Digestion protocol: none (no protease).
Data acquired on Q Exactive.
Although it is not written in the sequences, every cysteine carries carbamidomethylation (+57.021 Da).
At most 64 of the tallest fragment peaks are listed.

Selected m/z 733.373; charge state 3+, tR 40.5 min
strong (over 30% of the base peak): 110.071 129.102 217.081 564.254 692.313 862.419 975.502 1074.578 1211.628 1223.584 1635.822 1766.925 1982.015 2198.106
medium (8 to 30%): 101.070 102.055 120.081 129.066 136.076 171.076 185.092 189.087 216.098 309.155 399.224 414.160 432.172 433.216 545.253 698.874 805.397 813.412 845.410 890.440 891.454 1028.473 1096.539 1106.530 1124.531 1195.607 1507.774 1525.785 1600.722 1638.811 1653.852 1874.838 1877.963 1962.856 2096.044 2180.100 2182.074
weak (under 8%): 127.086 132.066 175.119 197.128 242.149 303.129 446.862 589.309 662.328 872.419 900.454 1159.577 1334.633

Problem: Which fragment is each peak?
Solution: 175.119 is y1, 433.216 is y4, 564.254 is y5, 692.313 is y6, 805.397 is y7, 862.419 is y8, 975.502 is y9, 1074.578 is y10, 1211.628 is y11, 698.874 is y13^2+, 1525.785 is y14, 1653.852 is y15, 1766.925 is y16, 1982.015 is y18, 217.081 is b2, 432.172 is b4, 545.253 is b5, 1124.531 is b10, 1507.774 is y14-H2O, 1635.822 is y15-H2O, 1877.963 is y17-NH3, 414.160 is b4-H2O, 189.087 is a2, 1096.539 is a10, 2198.106 is precursor, 216.098 is int(SQ), 242.149 is int(QL), 101.070 is imm(Q), 102.055 is imm(E), 110.071 is imm(H)

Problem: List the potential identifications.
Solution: TDSQLQEGKHVIGLQMGSNR
Certainty: 0.99

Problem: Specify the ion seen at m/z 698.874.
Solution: Ion y13^2+ is the peak at m/z 698.874: the last 13 residues (GKHVIGLQMGSNR), charge 2+.

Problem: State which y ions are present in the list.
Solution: y1, y4, y5, y6, y7, y8, y9, y10, y11, y13, y14, y15, y16 and y18.